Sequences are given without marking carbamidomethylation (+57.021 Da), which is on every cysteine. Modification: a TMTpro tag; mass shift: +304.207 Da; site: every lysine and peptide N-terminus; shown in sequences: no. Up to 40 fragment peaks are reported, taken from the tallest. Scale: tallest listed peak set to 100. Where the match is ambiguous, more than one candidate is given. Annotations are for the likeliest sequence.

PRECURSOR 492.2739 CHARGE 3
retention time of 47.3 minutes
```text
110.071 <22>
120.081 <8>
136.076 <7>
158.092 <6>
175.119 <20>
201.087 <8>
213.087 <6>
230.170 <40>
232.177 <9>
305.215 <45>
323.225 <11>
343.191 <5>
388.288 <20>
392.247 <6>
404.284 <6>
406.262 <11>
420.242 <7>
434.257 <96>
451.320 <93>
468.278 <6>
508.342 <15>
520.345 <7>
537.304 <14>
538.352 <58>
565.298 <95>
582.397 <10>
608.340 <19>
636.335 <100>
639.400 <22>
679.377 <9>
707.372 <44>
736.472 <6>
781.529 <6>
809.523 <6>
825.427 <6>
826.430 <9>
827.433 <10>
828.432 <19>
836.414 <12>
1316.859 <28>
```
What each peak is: [(201.087, "internal AE"), (305.215, "tag ion"), (406.262, "a1"), (420.242, "y5 2+"), (434.257, "b1"), (451.320, "y1"), (520.345, "y2-H2O"), (537.304, "a2"), (538.352, "y2"), (565.298, "b2"), (608.340, "a3"), (636.335, "b3"), (639.400, "y3"), (679.377, "a4"), (707.372, "b4"), (836.414, "b5")]
Match: EMAAETSK
Assignment confidence: almost certain, 99%
Next best: n/a
Modifications: only the fixed ones
Molecular formula: C50[13C]14H109N11[15N]4O21S
Precursor error: +0.3 ppm
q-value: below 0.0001
Protein: Paired amphipathic helix protein Sin3a (Sin3a, Q60520)
Residues: 1226-1233
Organism: Mus musculus
Neutral mass: 1473.800 Da
Order taken from the database: none

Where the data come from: The analysed material came from Mus musculus. Sample conditions: material: chondrocytes; extract: total protein (unenriched); fraction: 09. For digestion, trypsin was used. Data were collected on Orbitrap Fusion Lumos.